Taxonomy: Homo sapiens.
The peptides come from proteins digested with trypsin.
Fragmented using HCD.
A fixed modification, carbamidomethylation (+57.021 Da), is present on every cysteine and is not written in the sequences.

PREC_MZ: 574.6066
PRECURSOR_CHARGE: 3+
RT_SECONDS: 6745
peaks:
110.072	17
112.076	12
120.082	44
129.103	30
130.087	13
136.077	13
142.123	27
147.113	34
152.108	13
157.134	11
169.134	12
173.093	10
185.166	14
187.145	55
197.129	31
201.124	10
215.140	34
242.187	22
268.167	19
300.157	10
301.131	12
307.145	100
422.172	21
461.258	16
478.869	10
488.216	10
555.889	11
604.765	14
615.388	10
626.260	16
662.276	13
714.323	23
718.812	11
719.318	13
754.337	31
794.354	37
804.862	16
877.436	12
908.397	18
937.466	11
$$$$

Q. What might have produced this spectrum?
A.
1. LTALDYHNPAGFN[+0.9840]CK [99%]

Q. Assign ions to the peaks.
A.
147.113 → y(1)
307.145 → y(2)
422.172 → y(3)
626.260 → y(5)
794.354 → y(7)
908.397 → y(8)
604.765 → y(10)^2
662.276 → y(11)^2
718.812 → y(12)^2
754.337 → y(13)^2
804.862 → y(14)^2
215.140 → b(2)
129.103 → y(1)-H2O
130.087 → y(1)-NH3
197.129 → b(2)-H2O
268.167 → b(3)-H2O
187.145 → a(2)
173.093 → internal-TA
300.157 → internal-ALD
301.131 → internal-YH
488.216 → internal-PAGFN[+0.9840]
110.072 → immonium H
120.082 → immonium F
136.077 → immonium Y
719.318 → y(12)^2 isotope

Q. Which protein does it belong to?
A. RNA transcription, translation and transport factor protein (RTRAF, Q9Y224), residues 6 to 20.